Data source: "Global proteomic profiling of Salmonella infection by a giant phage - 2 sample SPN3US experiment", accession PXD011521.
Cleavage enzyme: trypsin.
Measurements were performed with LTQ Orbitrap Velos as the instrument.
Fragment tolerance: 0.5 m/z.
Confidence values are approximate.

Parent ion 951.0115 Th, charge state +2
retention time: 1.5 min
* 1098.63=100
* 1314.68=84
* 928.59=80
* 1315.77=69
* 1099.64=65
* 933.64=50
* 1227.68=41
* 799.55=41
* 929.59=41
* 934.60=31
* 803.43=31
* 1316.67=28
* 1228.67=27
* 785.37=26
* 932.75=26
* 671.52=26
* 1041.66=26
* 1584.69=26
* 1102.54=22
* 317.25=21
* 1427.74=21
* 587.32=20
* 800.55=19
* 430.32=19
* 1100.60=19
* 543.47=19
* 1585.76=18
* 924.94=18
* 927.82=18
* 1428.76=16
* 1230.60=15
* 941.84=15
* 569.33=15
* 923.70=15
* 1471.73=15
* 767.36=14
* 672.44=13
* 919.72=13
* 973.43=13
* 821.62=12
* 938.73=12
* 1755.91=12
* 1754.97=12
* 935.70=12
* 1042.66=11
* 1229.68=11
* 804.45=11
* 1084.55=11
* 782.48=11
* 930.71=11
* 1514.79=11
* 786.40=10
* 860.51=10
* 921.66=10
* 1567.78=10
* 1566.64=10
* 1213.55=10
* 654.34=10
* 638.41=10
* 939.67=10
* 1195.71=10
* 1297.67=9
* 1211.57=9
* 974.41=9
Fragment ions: 317.25 = y3; 430.32 = y4; 543.47 = y5; 569.33 = b6-H2O; 587.32 = b6; 654.34 = y6-NH3; 671.52 = y6; 672.44 = y6 M+1; 782.48 = y7-NH3; 785.37 = b8-H2O; 786.40 = b8-H2O M+1; 799.55 = y7; 800.55 = y7 M+1; 803.43 = b8; 804.45 = b8 M+1; 860.51 = b9; 928.59 = y8; 929.59 = y8 M+1; 941.84 = prec-H2O 2+; 973.43 = b10; 974.41 = b10 M+1; 1041.66 = y9; 1042.66 = y9 M+1; 1084.55 = b11-H2O; 1098.63 = y10; 1099.64 = y10 M+1; 1102.54 = b11; 1213.55 = b12-NH3; 1227.68 = y11; 1228.67 = y11 M+1; 1230.60 = b12; 1297.67 = y12-NH3; 1314.68 = y12; 1315.77 = y12 M+1; 1427.74 = y13; 1428.76 = y13 M+1; 1471.73 = b14; 1514.79 = y14; 1584.69 = b15; 1585.76 = b15 M+1; 1754.97 = b17; 1755.91 = b17 M+1
Leading candidate: LGDTSLSEGLEQQLLGLK
How sure: 99%
Other candidates: none
Molecular formula: C82H141N21O30 | Precursor mass error: -3.6 ppm | Cleavages seen: 13 of 17 | Measured neutral mass: 1900.008 Da | Order taken from the database: L1-T4, G16-L17